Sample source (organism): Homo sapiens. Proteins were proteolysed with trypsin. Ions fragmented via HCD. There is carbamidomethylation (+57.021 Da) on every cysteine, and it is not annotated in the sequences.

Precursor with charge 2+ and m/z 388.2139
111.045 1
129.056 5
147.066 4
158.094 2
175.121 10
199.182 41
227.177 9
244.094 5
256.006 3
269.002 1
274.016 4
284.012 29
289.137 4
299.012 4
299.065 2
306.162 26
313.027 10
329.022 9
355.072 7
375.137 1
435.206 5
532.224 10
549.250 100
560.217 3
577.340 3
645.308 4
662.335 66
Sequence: ILNEMR [99%]
Modified residues: none
Calculated mass: 774.4058 Da
Error: +9.6 ppm
Explained intensity: 77%
Bond coverage: 5 of 5
Order taken from the database: none
Fragment ions:
* 158.09 = y1-17
* 175.12 = y1
* 199.18 = a2
* 227.18 = b2
* 244.09 = int NE
* 289.14 = y2-17
* 306.16 = y2
* 375.14 = int NEM
* 435.21 = y3
* 532.22 = y4-17
* 549.25 = y4
* 645.31 = y5-17
* 662.34 = y5